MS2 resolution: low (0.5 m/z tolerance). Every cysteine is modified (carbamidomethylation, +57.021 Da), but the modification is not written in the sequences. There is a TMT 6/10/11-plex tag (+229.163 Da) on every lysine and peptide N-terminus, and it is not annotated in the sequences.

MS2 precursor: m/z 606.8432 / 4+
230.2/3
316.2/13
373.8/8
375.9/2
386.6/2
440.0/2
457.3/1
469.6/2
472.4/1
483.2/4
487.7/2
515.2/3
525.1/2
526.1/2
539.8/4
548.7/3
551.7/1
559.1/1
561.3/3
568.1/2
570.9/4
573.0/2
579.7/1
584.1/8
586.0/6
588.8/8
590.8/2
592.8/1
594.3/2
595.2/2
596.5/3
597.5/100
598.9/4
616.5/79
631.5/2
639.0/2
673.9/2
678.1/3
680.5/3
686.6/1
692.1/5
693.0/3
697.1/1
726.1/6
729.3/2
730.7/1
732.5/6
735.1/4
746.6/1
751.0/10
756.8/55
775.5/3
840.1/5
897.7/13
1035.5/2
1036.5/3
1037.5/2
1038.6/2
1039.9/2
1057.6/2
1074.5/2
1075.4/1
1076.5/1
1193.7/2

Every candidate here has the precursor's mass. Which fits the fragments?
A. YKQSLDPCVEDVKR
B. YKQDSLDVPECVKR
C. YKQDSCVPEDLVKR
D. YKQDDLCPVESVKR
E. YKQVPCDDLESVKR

Answer: A
b and y ions matched: 22 for A, 11 for B, 9 for C, 8 for D and 12 for E.

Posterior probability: 99%
Assignments: 316.2 -> y3++ | 373.8 -> y4++ | 375.9 -> b2++ | 440.0 -> b3++ | 539.8 -> b5++ | 568.1 -> y7++ | 597.5 -> b6++ | 616.5 -> y8++ | 726.1 -> b8++ | 732.5 -> b2-H2O | 751.0 -> b13+++ | 775.5 -> b9++ | 840.1 -> b10++ | 897.7 -> b11++